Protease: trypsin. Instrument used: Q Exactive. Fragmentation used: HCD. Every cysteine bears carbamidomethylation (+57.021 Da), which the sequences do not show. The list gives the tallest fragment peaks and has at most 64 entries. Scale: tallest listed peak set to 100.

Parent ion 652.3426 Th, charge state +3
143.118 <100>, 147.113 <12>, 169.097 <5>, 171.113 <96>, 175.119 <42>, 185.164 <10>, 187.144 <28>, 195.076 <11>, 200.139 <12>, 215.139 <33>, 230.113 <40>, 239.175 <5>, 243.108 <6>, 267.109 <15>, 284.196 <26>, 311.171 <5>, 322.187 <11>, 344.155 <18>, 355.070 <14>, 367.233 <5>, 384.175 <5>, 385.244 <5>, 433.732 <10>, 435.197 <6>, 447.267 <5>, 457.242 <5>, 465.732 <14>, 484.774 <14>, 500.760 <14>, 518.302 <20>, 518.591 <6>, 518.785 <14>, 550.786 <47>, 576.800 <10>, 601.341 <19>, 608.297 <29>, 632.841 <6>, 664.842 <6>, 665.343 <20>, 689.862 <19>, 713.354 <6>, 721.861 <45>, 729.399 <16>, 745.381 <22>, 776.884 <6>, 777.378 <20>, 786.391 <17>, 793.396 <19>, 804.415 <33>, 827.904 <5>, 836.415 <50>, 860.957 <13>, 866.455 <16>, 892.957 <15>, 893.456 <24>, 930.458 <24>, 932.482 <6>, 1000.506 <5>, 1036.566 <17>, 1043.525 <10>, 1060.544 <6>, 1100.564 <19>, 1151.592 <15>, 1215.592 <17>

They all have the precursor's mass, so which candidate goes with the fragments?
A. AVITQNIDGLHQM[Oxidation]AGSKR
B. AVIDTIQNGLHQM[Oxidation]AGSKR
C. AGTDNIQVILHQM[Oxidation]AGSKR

Candidate A. Compare the matched b and y ions: 18 for A, 14 for B and 9 for C.

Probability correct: 0.99
Peaks accounted for: 143.118 is a2; 171.113 is b2; 175.119 is y1; 187.144 is internal IT-CO; 215.139 is internal IT; 230.113 is internal TQ; 243.108 is internal QN; 284.196 is b3; 344.155 is internal TQN; 367.233 is b4-H2O; 385.244 is b4; 433.732 is y8-CH4SO^2; 447.267 is y4; 457.242 is internal ITQN; 465.732 is y8^2; 518.302 is y5; 518.785 is y10-CH4SO^2; 550.786 is y10^2; 601.341 is y6-CH4SO; 608.297 is y11^2; 632.841 is y12-CH4SO^2; 664.842 is y12^2; 665.343 is y6; 689.862 is y13-CH4SO^2; 713.354 is y13-NH3^2; 721.861 is y13^2; 729.399 is y7-CH4SO; 776.884 is y14-H2O^2; 777.378 is y14-NH3^2; 793.396 is y7; 804.415 is y15-CH4SO^2; 827.904 is y15-NH3^2; 836.415 is y15^2; 860.957 is y16-CH4SO^2; 866.455 is y8-CH4SO; 892.957 is y16^2; 893.456 is y16^2 iso1; 930.458 is y8; 1036.566 is y10-CH4SO; 1100.564 is y10; 1151.592 is y11-CH4SO; 1215.592 is y11